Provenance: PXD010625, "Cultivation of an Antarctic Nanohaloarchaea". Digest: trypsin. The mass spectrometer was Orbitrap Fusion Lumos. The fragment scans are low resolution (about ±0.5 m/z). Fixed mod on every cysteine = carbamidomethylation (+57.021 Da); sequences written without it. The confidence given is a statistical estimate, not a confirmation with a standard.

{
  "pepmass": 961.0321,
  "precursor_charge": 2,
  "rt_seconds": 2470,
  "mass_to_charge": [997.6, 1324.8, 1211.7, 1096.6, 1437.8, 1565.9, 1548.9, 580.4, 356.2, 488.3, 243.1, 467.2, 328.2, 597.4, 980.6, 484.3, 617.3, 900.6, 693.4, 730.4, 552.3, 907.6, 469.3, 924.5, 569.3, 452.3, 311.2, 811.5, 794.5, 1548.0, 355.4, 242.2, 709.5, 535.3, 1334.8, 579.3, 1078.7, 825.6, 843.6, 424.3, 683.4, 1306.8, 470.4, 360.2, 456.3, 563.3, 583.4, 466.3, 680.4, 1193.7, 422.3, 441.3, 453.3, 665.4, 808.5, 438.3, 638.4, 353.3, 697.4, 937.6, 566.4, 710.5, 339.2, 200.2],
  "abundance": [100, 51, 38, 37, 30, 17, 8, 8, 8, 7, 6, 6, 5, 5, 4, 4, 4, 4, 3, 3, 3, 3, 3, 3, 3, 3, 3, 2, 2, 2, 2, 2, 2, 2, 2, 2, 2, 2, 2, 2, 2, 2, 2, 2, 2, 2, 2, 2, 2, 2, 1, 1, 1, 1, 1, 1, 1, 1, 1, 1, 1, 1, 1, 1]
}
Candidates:
1. GANIQILDVPGLIEGAAGGR [0.90]
2. GANIQLLDVPGLIEGAAGGR [0.10]
The I/L forms fit the peaks equally well.
Modifications: none
Theoretical neutral mass: 1920.0429 Da
Bonds covered: 12 of 19
Stretches of unproven order: G1-N3, G11-L12, G15-A16, A17-R20
Annotation (top candidate):
997.6  y11
1324.8  y14
1211.7  y13
1096.6  y12
1437.8  y15
1565.9  y16
1548.9  y16-NH3
580.4  b6-NH3
356.2  b4
488.3  y6
243.1  b3
467.2  b5-NH3
328.2  a4
597.4  b6
980.6  y11-NH3
484.3  b5
617.3  y7
900.6  y10
693.4  b7-NH3
730.4  y8
907.6  b9-NH3
924.5  b9
569.3  a6
1548.0  y16-H2O
579.3  b6-H2O
1306.8  y14-H2O
360.2  y4
466.3  b5-H2O
1193.7  y13-H2O
808.5  b8-NH3
339.2  b4-NH3